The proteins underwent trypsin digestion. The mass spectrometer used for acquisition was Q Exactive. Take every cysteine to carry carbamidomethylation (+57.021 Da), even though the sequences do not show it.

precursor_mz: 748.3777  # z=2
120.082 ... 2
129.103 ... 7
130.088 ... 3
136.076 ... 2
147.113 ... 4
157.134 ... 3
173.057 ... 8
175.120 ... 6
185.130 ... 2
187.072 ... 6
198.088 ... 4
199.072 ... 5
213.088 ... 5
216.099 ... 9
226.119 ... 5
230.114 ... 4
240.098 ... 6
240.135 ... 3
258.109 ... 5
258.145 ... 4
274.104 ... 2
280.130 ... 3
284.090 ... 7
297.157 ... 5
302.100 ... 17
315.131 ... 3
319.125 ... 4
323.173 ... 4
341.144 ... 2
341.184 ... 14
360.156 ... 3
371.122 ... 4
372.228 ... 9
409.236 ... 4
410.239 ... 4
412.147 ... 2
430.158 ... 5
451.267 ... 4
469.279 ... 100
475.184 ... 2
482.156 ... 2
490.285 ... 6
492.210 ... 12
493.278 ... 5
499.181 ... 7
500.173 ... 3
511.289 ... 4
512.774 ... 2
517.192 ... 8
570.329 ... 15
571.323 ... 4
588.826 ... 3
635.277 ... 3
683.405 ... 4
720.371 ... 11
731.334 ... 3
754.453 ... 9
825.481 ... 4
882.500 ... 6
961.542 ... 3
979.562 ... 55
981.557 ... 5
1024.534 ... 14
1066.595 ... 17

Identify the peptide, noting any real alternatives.
DGEQSPGAALTPPQK
Confidence: 99%

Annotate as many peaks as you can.
129.10 [y1-H2O] | 130.09 [y1-NH3] | 147.11 [y1] | 157.13 [internal AL-CO] | 173.06 [b2] | 185.13 [internal AL] | 187.07 [internal GE] | 198.09 [internal QS-H2O] | 216.10 [internal QS] | 226.12 [internal PQ] | 230.11 [internal EQ-CO] | 240.10 [internal EQ-H2O] | 258.11 [internal EQ] | 258.15 [y2-NH3] | 274.10 [a3] | 284.09 [b3-H2O] | 297.16 [internal PGAA] | 302.10 [b3] | 315.13 [internal GEQ] | 323.17 [internal PPQ] | 372.23 [y3] | 410.24 [internal PGAAL] | 412.15 [b4-H2O] | 430.16 [b4] | 451.27 [y4-H2O] | 469.28 [y4] | 490.29 [y10²⁺] | 499.18 [b5-H2O] | 500.17 [b5-NH3] | 511.29 [internal PGAALT] | 517.19 [b5] | 570.33 [y5] | 588.83 [y12-H2O²⁺] | 683.41 [y6] | 754.45 [y7] | 825.48 [y8] | 882.50 [y9] | 961.54 [y10-H2O] | 979.56 [y10] | 1066.60 [y11]

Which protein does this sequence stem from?
Methylthioalkylmalate synthase 3, chloroplastic (MAM3, Q9FN52), residues 94 to 108; the same sequence is also encoded elsewhere (other genes: 4).

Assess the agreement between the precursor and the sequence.
Computed m/z 748.3730, giving +6.3 ppm error.

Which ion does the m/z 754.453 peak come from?
The ion at m/z 754.453 is y7, corresponding to the last 7 residues (ALTPPQK), charge 1+.

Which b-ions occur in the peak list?
b2, b3, b4 and b5.